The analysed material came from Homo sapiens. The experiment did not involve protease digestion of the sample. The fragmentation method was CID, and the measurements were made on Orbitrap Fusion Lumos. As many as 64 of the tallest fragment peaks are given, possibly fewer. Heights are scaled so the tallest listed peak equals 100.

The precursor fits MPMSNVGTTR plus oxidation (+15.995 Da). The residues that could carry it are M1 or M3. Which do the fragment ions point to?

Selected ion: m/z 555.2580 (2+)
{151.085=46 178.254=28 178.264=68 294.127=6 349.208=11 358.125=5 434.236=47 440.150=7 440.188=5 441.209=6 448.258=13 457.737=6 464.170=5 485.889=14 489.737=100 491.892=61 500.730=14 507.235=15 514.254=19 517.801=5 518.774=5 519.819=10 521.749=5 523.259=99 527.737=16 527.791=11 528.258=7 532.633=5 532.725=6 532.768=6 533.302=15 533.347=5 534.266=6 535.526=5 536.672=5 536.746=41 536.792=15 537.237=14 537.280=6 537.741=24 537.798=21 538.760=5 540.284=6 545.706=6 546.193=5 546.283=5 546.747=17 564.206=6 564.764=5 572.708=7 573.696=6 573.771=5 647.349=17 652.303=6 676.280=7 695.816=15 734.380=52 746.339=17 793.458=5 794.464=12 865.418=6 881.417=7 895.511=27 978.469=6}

Supporting ion data: y(9)++ at 489.737, y(8) at 881.417 and y(9) at 978.469. Fit: M3, not M1. Answer: M3 (MPM[+15.9949]SNVGTTR).

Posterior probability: 99%
Fragment ions: 489.737 (y(9)++), 523.259 (prec-CH4SO++), 734.380 (y(7)), 434.236 (y(4)), 647.349 (y(6)), 546.747 (prec-NH3++), 533.302 (y(5)), 881.417 (y(8)), 676.280 (b(6)), 978.469 (y(9)), 441.209 (y(8)++), 457.737 (y(9)-CH4SO++), 358.125 (b(3)-H2O)